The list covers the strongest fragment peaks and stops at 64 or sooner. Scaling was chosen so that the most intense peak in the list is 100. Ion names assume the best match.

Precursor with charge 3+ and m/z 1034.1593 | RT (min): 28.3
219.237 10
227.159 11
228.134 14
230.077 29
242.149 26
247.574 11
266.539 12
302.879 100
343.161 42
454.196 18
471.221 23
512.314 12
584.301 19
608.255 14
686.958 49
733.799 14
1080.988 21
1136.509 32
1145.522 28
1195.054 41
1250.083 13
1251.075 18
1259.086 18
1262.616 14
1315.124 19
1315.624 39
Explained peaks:
- 1262.616: y10+
- 1145.522: y19++
- 1195.054: y20++
- 1259.086: y21++
- 1315.624: y22++
- 230.077: b2+
- 343.161: b3+
- 471.221: b4+
- 584.301: b5+
- 1136.509: y19-H2O++
- 1250.083: y21-H2O++
- 454.196: b4-NH3+
- 228.134: QV internal
- 242.149: LQ internal
Call: NDLQLQVQAEQDNLNDAEERC[+57.0215]DQ[+0.9840]LIK (0.40) / NDLQLQVQ[+0.9840]AEQDNLNDAEERC[+57.0215]DQLIK (0.25) / NDLQLQVQAEQDN[+0.9840]LNDAEERC[+57.0215]DQLIK (0.05)
These differ only in where the modification sits.
Precursor neutral mass: 3099.456 Da

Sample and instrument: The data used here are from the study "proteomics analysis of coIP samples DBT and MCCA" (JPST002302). The sample derives from Mus musculus. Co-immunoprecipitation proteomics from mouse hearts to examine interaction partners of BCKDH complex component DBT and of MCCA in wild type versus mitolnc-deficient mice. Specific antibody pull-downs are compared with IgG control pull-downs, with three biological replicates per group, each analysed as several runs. Sample conditions: treatment: IgG control pull-down. The sample was digested using trypsin. Mass spectrometer Q Exactive, fragmentation HCD.